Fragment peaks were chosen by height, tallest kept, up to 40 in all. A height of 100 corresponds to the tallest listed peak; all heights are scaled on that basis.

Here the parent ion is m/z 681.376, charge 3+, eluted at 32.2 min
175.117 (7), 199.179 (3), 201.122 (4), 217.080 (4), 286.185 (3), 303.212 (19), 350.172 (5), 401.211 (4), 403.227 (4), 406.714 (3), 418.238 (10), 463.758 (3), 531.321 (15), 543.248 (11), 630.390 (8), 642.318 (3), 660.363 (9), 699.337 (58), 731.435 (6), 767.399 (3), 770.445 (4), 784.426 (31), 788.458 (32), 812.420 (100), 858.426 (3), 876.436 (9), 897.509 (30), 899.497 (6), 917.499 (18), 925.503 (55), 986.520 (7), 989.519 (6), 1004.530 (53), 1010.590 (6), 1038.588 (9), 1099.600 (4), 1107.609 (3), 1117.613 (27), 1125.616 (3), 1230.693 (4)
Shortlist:
1) RAEGEVGLILSEGTVIDRK (prob. 0.99)
Formula: C87H152N26O30; Calculated monoisotopic mass: 2041.1168 Da; Share of listed intensity explained: 92%; Bonds covered: 13 of 18; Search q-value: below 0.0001; From protein: Predicted NADH:flavin oxidoreductase/NADH oxidase (Fjoh_3385, A5FEG6); Residues: 47-65; Measured neutral mass: 2041.106 Da
Ions assigned:
internal-LS: 201.122
internal-SE: 217.080
y2-NH3: 286.185
y2: 303.212
b7^2: 350.172
y3-NH3: 401.211
b8^2: 406.714
y3: 418.238
y4: 531.321
b5: 543.248
y5: 630.390
b6: 642.318
b7: 699.337
y6: 731.435
y7-H2O: 770.445
a8: 784.426
y7: 788.458
b8: 812.420
a9: 897.509
y8-H2O: 899.497
y8: 917.499
b9: 925.503
y9-H2O: 986.520
y9: 1004.530
a10: 1010.590
b10: 1038.588
y10-H2O: 1099.600
b11-H2O: 1107.609
y10: 1117.613
b11: 1125.616
y11: 1230.693

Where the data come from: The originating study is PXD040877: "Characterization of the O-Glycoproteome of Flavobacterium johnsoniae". Species of origin: Flavobacterium johnsoniae UW101. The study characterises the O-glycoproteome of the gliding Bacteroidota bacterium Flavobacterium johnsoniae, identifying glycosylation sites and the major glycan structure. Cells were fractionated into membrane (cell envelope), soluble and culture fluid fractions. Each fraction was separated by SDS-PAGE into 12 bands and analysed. Sample details: strain: UW101; material: soluble fraction; extract: SDS-PAGE gel bands, trypsin digest. enzyme=trypsin. What were the spectra measured on? Orbitrap Fusion Lumos.